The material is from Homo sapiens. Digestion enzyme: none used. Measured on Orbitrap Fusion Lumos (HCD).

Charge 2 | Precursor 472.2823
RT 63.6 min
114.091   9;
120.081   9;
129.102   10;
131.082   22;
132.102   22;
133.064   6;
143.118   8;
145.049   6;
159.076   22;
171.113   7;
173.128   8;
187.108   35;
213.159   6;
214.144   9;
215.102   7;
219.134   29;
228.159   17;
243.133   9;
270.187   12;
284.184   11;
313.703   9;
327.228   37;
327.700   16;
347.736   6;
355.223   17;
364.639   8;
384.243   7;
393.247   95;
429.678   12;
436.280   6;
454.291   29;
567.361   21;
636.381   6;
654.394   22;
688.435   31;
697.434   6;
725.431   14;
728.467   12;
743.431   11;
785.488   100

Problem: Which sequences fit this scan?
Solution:
1) ASPSRLLSL (prob. 98%)

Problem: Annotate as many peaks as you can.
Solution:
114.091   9 y1-H2O;
120.081   9 ?;
129.102   10 ?;
131.082   22 a2;
132.102   22 y1;
133.064   6 ?;
143.118   8 ?;
145.049   6 ?;
159.076   22 b2;
171.113   7 ?;
173.128   8 ?;
187.108   35 ?;
213.159   6 ?;
214.144   9 ?;
215.102   7 ?;
219.134   29 y2;
228.159   17 ?;
243.133   9 ?;
270.187   12 ?;
284.184   11 ?;
313.703   9 ?;
327.228   37 ?;
327.700   16 ?;
347.736   6 ?;
355.223   17 ?;
364.639   8 ?;
384.243   7 y7-H2O++;
393.247   95 y7++;
429.678   12 ?;
436.280   6 ?;
454.291   29 ?;
567.361   21 int. PSRLL;
636.381   6 ?;
654.394   22 int. PSRLLS;
688.435   31 y6;
697.434   6 a7;
725.431   14 b7;
728.467   12 ?;
743.431   11 ?;
785.488   100 y7

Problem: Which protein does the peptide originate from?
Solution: Hormone-sensitive lipase (LIPE, Q05469), residues 762 to 770.

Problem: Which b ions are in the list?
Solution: b2 and b7.

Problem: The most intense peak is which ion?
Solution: The annotation at m/z 785.488 is y7, which stands for the last 7 residues (PSRLLSL), charge 1+.

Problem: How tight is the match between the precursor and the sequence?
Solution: A theoretical m/z of 472.2822 puts the error at +0.2 ppm.